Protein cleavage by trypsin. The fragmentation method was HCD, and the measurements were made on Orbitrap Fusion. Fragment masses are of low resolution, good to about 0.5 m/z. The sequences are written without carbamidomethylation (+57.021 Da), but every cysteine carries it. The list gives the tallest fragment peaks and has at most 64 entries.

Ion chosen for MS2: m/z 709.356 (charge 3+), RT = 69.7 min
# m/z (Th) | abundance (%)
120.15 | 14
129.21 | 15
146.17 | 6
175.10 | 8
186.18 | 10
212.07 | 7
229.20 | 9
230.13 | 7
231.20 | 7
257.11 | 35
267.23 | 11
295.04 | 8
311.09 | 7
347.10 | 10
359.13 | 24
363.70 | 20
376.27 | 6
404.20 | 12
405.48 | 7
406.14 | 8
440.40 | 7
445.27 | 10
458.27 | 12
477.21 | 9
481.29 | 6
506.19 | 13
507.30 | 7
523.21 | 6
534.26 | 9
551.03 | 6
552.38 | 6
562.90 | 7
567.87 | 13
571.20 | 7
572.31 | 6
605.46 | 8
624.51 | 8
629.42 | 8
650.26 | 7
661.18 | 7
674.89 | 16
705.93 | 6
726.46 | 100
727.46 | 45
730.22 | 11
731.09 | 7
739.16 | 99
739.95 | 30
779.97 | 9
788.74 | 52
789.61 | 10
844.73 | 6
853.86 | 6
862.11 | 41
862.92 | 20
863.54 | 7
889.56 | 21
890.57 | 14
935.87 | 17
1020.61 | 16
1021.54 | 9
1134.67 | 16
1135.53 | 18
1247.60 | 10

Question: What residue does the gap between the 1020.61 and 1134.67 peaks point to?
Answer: gap=114.06; residue=asparagine (N); residue mass=114.04

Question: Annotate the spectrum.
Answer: 120.15 [F immonium] | 129.21 [b2] | 175.10 [y1] | 229.20 [a3] | 257.11 [b3] | 363.70 [y7(2+)] | 376.27 [a4] | 404.20 [b4] | 445.27 [y8(2+)] | 458.27 [y4-NH3] | 534.26 [b5-NH3] | 567.87 [y10(2+)] | 624.51 [y11(2+)] | 629.42 [y6] | 674.89 [y12(2+)] | 726.46 [y7] | 727.46 [y7 isotope] | 739.16 [y14(2+)] | 788.74 [y15(2+)] | 862.11 [y16(2+)] | 889.56 [y8] | 935.87 [y17(2+)] | 1020.61 [y9] | 1021.54 [y9 isotope] | 1134.67 [y10] | 1247.60 [y11]

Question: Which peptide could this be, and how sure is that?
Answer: AGQFFVGATLNMYPGPKGDR, 0.99

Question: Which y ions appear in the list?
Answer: y1, y6, y7, y8, y9, y10, y11, y12, y14, y15, y16 and y17.

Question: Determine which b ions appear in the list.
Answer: b2, b3 and b4.